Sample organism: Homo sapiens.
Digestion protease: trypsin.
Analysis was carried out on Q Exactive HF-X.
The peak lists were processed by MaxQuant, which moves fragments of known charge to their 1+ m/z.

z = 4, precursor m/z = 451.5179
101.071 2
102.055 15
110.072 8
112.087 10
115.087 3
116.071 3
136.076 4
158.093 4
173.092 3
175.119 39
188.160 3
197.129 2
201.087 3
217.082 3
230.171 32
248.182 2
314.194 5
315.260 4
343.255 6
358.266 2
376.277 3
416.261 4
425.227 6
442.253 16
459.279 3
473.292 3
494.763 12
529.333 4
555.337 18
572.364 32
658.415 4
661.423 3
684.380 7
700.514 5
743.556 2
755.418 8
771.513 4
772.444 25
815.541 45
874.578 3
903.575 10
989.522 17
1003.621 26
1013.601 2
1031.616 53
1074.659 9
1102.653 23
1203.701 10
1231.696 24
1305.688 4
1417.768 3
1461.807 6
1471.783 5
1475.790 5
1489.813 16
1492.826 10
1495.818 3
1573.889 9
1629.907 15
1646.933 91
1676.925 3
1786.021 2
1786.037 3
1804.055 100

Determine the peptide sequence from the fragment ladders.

At charge 4+, a precursor m/z of 451.5179 gives a neutral mass of 1802.042 Da.

y-ion ladder, read starting at the C-terminus, from H2O plus a proton (19.018):
y1 175.119: +156.101 = R
y3 459.279: +284.160 = a gap that may be Q + R (this step gives no order)
y4 572.364: +113.085 = L/I
y6 772.444: +200.080 = a gap that may be A + E (this step gives no order)
Subtracting the last y ion from MH+: 1030.61 = a stretch of undetermined residues

Stepping through the b ions from the N-terminus, beginning from a proton (1.007):
b1 343.255: +342.248 = L/I with the terminal +229.16
b2 700.514: +357.259 = K(+229.16)
b3 815.541: +115.027 = D
b5 1031.616: +216.075 = a gap that may be D + T, or E + S (this step gives no order)
b6 1102.653: +71.037 = A
b7 1231.696: +129.043 = E

Sequence with mass gaps: [+229.1629]-LK[+229.1629]D<gap 216.075>AEL<gap 284.160>R. I and L are not distinguished.

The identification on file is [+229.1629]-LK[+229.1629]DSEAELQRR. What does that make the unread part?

216.075: SE, 216.075 by calculation
284.160: QR, 284.160 by calculation
Its calculated mass is 1802.042 Da, and the precursor gives 1802.042.

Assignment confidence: 99%
Interpreted peaks:
  101.07 Imm-Q
  102.06 Imm-E
  112.09 Imm-R-NH3
  158.09 y1-NH3
  173.09 int. EA-CO
  175.12 y1
  201.09 int. EA
  217.08 int. SE
  230.17 cleaved tag
  314.19 y2-NH3
  315.26 a1
  343.26 b1
  442.25 y3-NH3
  459.28 y3
  473.29 int. K[+229.1629]D
  494.76 y8^2+
  555.34 y4-NH3
  572.36 y4
  684.38 y5-NH3
  700.51 b2
  755.42 y6-NH3
  772.44 y6
  815.54 b3
  1003.62 a5
  1013.60 b5-H2O
  1031.62 b5
  1074.66 a6
  1102.65 b6
  1203.70 a7
  1231.70 b7